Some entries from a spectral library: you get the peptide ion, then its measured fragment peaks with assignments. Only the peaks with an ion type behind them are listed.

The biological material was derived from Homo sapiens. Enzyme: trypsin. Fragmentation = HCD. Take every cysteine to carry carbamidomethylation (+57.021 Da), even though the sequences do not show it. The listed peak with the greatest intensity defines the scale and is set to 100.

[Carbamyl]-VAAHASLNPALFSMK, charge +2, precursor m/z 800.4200
120.081 100 imm. F
129.102 73 y1-H2O
130.086 26 y1-NH3
143.081 14 b1
147.113 65 y1
173.128 58 int. SL-CO
201.123 25 int. SL
209.102 28 int. AH
214.118 40 b2
228.134 15 int. LN
278.151 25 y2
365.184 26 y3
422.214 43 b4
493.252 29 b5
512.251 31 y4
625.339 32 y5
658.345 48 y12(2+)
793.433 45 y7
807.409 45 b8
975.491 25 b10
1107.592 47 y10
1178.623 78 y11
Confidence: 99%

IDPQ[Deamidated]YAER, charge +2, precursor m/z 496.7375
175.119 15 y1
199.108 21 int. PQ[Deamidated]-CO
201.123 17 a2
227.102 24 int. PQ[Deamidated]
229.119 16 b2
304.163 2 y2
342.129 2 int. DPQ[Deamidated]
373.677 6 y6-H2O(2+)
375.200 14 y3
382.682 100 y6(2+)
390.166 7 int. PQ[Deamidated]Y
440.194 1 y7(2+)
521.237 2 y4-NH3
538.262 80 y4
590.244 3 int. PQ[Deamidated]YAE
649.293 8 y5-H2O
667.306 51 y5
747.328 2 y6-NH3
764.357 99 y6
879.383 10 y7
Confidence: 99%